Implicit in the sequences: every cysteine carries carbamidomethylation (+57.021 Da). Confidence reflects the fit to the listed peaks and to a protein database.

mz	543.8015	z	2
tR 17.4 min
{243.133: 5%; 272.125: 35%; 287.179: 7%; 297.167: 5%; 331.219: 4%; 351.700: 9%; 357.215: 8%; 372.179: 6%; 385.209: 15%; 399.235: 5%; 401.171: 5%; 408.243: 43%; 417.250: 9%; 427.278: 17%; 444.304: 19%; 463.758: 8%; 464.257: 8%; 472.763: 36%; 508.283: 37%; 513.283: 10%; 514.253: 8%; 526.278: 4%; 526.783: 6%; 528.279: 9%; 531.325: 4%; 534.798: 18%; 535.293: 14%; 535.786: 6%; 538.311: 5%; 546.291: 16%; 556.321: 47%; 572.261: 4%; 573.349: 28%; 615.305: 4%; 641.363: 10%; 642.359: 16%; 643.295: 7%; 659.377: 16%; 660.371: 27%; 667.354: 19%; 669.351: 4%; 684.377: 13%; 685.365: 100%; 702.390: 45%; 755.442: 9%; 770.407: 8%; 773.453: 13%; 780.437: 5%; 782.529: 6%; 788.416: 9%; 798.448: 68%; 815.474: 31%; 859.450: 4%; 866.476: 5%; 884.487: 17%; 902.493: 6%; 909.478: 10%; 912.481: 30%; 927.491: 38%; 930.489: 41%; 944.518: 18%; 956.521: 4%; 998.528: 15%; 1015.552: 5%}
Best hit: AAEIEELRR [0.99]
Mods: none
Molecular formula: C45H79N15O16
Monoisotopic mass: 1085.5829 Da
Matched intensity: 72%
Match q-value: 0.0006
Neutral mass: 1085.588 Da
Ion assignments:
  243.133 internal-EI
  272.125 b3
  287.179 y4^2
  331.219 y2
  351.700 y5^2
  357.215 a4
  372.179 internal-EIE
  385.209 b4
  399.235 y6-H2O^2
  408.243 y6^2
  427.278 y3-NH3
  444.304 y3
  463.758 y7-H2O^2
  464.257 y7-H2O^2 13C
  472.763 y7^2
  508.283 y8^2
  514.253 b5
  528.279 internal-EELR
  534.798 parent-H2O^2
  535.293 parent-NH3^2
  556.321 y4-NH3
  573.349 y4
  643.295 b6
  684.377 y5-H2O
  685.365 y5-NH3
  702.390 y5
  798.448 y6-NH3
  815.474 y6
  884.487 a8
  912.481 b8
  927.491 y7-NH3
  944.518 y7
  998.528 y8-NH3
  1015.552 y8

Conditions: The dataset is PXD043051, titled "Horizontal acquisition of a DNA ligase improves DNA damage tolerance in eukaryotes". This one is from Adineta vaga. The proteins underwent trypsin digestion. Tandem mass spectra were obtained on timsTOF Pro.